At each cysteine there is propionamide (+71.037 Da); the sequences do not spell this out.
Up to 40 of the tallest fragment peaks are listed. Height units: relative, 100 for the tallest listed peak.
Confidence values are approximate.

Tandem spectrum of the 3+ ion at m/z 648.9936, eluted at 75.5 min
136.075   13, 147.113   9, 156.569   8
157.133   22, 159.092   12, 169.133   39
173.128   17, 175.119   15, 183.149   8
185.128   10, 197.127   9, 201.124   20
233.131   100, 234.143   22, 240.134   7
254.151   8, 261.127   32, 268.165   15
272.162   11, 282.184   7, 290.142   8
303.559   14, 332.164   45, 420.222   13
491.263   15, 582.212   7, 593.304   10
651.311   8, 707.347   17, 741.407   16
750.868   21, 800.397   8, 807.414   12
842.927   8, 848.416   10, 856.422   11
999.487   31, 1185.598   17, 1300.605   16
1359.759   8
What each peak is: 147.113 -> y1 +K, 234.143 -> y2 +S, 420.222 -> y3 +W, 491.263 -> y4 +A, 741.407 -> y6 +HL, 856.422 -> y7 +D, 999.487 -> y8 +E(me), 1185.598 -> y10 +SV, 593.304 -> y10++, 1300.605 -> y11 +D, 707.347 -> y12++ +I, 750.868 -> y13++ +S, 807.414 -> y14++ +L, 842.927 -> y15++ +A, 261.127 -> b2 +M(ox)I, 332.164 -> b3 +A, 197.127 -> b2-CH4SO, 268.165 -> b3-CH4SO, 233.131 -> a2, 157.133 -> int IA-CO, 173.128 -> int LS-CO, 185.128 -> int IA, 201.124 -> int LS, 254.151 -> int ALS-H2O, 272.162 -> int ALS, 159.092 -> W immonium
Leading candidate: M(ox)IALSIDSVE(me)DHLAWSK
ID confidence: highly likely, 90%
Modifications: oxidation on M1 and methylation on E10
Elemental formula: C86H137N21O28S
Monoisotopic mass: 1943.9663 Da
Error: -3.7 ppm
Explained intensity: 76%
Bonds covered: 13 of 16
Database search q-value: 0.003
Observed mass: 1943.959 Da

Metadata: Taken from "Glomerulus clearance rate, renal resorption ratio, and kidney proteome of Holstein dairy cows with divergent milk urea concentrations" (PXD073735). The sample is from Bos taurus. Digested with trypsin. Instrument of acquisition: Q Exactive HF.